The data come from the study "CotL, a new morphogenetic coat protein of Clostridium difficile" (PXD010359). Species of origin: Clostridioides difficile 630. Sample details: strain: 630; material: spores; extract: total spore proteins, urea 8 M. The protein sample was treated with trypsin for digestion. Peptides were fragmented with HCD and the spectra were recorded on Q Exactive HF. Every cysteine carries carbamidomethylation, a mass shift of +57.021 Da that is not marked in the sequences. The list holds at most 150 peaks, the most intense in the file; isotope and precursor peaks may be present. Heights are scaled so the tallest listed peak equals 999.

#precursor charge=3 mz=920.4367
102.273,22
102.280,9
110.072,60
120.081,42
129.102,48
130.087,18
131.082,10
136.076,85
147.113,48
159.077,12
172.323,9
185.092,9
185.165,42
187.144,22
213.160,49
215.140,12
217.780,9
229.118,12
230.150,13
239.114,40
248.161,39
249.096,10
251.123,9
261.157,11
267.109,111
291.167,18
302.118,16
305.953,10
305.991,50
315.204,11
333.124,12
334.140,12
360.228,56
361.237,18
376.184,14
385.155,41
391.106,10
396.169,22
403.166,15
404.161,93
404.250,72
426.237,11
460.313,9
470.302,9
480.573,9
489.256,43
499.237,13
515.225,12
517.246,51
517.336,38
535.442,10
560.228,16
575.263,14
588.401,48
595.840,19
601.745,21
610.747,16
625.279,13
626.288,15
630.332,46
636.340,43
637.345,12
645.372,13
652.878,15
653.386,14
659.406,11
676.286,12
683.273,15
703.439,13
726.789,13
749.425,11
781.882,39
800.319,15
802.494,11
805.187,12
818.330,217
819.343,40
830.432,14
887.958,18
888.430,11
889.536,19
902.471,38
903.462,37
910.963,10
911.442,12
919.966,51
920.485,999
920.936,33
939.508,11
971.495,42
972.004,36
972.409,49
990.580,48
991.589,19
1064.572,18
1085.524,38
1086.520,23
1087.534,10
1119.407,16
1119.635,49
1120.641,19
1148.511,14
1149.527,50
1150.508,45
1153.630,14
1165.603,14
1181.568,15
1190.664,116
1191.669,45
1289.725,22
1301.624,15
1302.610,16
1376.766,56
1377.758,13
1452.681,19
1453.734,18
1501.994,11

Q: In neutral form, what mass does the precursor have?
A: Applying (m/z − 1.00728) × 3 yields 2758.288 Da.

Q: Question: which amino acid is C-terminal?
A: Lysine [K].

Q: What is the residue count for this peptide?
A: 25 residues in total.

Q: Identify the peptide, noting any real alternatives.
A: HEFTTSDPGM(+15.99)TYSVAETSVDKVLTK, almost certain, 99%

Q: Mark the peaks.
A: 110.072 = immonium H, 120.081 = immonium F, 129.102 = y1-H2O, 130.087 = y1-NH3, 136.076 = immonium Y, 147.113 = y1, 185.165 = int VL-CO, 187.144 = int LT-CO, 213.160 = int VL, 215.140 = int LT, 230.150 = y2-H2O, 239.114 = a2, 248.161 = y2, 249.096 = b2-H2O, 267.109 = b2, 302.118 = int PGM(+15.99), 396.169 = b3-H2O, 403.166 = int PGM(+15.99)T, 460.313 = y4, 515.225 = b4, 560.228 = b10 2+, 588.401 = y5, 595.840 = y11 2+, 601.745 = b11-H2O 2+, 610.747 = b11 2+, 645.372 = y12 2+, 683.273 = b12-H2O 2+, 703.439 = y6, 726.789 = b13-H2O 2+, 800.319 = b7-H2O, 802.494 = y7, 818.330 = b7, 889.536 = y8, 971.495 = y18 2+, 972.004 = y18 2+ M+1, 972.409 = b9, 990.580 = y9, 991.589 = y9 M+1, 1119.635 = y10, 1120.641 = y10 M+1, 1150.508 = b21 2+, 1190.664 = y11, 1191.669 = y11 M+1, 1289.725 = y12, 1302.610 = y24-H2O 2+, 1376.766 = y13, 1377.758 = y13 M+1